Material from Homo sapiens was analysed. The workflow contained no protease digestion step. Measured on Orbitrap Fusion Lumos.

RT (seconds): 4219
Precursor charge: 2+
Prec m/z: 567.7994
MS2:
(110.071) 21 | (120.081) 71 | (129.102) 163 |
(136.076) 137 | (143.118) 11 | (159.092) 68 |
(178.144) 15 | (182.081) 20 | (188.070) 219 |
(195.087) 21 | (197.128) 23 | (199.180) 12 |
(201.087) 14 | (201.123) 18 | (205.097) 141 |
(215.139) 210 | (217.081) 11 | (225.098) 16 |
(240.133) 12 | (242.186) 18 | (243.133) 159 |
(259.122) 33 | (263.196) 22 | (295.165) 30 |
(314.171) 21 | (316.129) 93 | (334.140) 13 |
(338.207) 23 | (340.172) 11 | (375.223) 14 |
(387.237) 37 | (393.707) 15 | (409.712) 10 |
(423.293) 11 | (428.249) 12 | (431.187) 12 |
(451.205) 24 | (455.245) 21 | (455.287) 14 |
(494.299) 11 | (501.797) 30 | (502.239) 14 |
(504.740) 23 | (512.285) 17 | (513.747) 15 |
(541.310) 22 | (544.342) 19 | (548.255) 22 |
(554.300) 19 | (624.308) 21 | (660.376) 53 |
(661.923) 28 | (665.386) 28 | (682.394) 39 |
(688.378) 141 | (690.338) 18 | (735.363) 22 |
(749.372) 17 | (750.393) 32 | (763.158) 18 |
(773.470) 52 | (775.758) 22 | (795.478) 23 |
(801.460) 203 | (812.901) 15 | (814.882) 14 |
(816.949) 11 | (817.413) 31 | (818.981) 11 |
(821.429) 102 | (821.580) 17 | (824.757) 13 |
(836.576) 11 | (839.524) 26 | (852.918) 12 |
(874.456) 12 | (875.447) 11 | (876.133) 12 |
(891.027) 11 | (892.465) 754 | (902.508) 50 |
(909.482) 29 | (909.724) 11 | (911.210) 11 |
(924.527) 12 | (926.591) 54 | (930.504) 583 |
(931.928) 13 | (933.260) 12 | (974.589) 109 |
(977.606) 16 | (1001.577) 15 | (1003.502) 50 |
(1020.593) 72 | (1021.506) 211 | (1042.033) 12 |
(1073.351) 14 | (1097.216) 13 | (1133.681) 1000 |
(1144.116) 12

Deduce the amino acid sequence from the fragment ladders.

Precursor: m/z 567.7994; charge: 2+; neutral mass: 1133.584 Da.

Beginning at water plus a proton (19.018), read the y ions from the C-terminus:
y1 205.097: +186.079 = W
y2 334.140: +129.043 = E
y? 750.393: +416.253 = an open gap
y? 821.429: +71.036 = A
y? 892.465: +71.036 = A
y? 1021.506: +129.041 = E
Difference between MH+ and the last y ion: 113.09 = L/I

Stepping through the b ions from the N-terminus, beginning from a proton (1.007):
b2 243.133: +242.126 = a gap that may be E + L/I, or K + N (this step gives no order)
b3 314.171: +71.038 = A
b5 541.310: +227.139 = a gap that may be A + R, or L/I + N, or Q + V (this step gives no order)
b6 688.378: +147.068 = F
b7 801.460: +113.082 = L/I
b8 930.504: +129.044 = E
Interval from the last b ion to the full peptide (MH+ less H2O): 186.08 = W

From b 541.310, y 750.393 and the neutral mass: 156.10 = R

Calculated mass 1133.587 Da; matched peptide LEAARFLEW. Note that the steps do not separate L from I.

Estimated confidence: 99%
Fragment annotation:
- 205.097: y1 +W
- 334.140: y2 +E
- 750.393: y5 +RFL
- 821.429: y6 +A
- 892.465: y7 +A
- 1021.506: y8 +E
- 243.133: b2 +LE
- 314.171: b3 +A
- 541.310: b5 +AR
- 688.378: b6 +F
- 801.460: b7 +L
- 930.504: b8 +E
- 316.129: y2-H2O
- 874.456: y7-H2O
- 875.447: y7-NH3
- 1003.502: y8-H2O
- 215.139: a2
- 773.470: a7
- 902.508: a8
- 201.087: int. EA
- 120.081: F immonium
- 159.092: W immonium